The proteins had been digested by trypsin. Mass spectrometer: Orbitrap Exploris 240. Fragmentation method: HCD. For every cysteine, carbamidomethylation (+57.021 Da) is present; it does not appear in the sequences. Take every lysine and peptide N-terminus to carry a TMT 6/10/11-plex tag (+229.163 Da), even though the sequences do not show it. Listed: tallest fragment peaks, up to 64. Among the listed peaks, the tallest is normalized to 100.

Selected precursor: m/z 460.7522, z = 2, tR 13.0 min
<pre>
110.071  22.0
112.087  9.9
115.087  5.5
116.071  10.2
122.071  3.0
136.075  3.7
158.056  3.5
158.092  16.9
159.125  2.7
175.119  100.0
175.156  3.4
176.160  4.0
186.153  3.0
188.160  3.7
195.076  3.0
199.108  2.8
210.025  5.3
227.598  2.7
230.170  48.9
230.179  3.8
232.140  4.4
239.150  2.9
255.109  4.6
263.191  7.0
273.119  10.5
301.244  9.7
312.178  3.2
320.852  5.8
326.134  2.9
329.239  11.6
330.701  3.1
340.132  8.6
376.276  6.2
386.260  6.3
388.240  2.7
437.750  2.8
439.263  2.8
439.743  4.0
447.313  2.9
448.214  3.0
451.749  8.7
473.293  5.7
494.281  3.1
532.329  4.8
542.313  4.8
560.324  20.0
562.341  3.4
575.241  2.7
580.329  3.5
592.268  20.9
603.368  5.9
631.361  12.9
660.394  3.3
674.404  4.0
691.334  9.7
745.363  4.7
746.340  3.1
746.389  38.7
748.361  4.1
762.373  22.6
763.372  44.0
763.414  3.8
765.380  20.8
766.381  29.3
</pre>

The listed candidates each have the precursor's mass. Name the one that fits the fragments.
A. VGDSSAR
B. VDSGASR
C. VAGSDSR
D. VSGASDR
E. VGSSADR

E: VGSSADR. Count the b and y ions that match: 5 for A, 4 for B, 4 for C, 7 for D and 9 for E.

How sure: confident, 98%
Ions assigned:
175.119	y1
448.214	y4
592.268	y6
329.239	b1
386.260	b2
473.293	b3
560.324	b4
631.361	b5
746.389	b6
158.092	y1-NH3
273.119	y2-NH3
575.241	y6-NH3
542.313	b4-H2O
301.244	a1
532.329	a4
603.368	a5
451.749	prec-H2O++
112.087	R-NH3 immonium
230.170	cleaved tag